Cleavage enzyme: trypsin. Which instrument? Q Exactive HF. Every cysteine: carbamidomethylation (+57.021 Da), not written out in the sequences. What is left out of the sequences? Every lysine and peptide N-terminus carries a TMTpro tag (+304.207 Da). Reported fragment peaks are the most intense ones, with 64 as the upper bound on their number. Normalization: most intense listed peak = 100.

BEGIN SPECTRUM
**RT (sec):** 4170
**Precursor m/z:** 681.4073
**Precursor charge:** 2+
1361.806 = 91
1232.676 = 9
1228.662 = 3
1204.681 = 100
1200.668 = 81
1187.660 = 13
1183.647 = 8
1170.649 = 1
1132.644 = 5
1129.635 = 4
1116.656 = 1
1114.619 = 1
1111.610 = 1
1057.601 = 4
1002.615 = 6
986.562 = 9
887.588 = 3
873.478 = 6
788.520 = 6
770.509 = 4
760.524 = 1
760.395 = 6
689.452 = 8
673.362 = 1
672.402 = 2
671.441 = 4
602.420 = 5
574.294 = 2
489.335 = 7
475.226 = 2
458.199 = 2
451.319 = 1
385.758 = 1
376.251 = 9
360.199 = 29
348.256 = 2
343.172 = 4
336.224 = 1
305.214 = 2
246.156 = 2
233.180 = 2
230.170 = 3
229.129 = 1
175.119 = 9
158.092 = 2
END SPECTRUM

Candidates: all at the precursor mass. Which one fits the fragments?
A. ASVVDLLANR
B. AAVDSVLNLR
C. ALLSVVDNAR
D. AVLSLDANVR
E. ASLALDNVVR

Option C.

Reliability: confident, 99%
Fragment ions:
1361.806  precursor
360.199  y3
376.251  b1
175.119  y1
986.562  y9
689.452  b4
489.335  b2
873.478  y8
788.520  b5
1002.615  b7
760.395  y7
602.420  b3
671.441  b4-H2O
343.172  y3-NH3
770.509  b5-H2O
887.588  b6
305.214  intact tag
348.256  a1
158.092  y1-NH3
475.226  y4
246.156  y2
458.199  y4-NH3
672.402  precursor-H2O++
574.294  y5
673.362  y6
229.129  y2-NH3
1116.656  b8
760.524  a5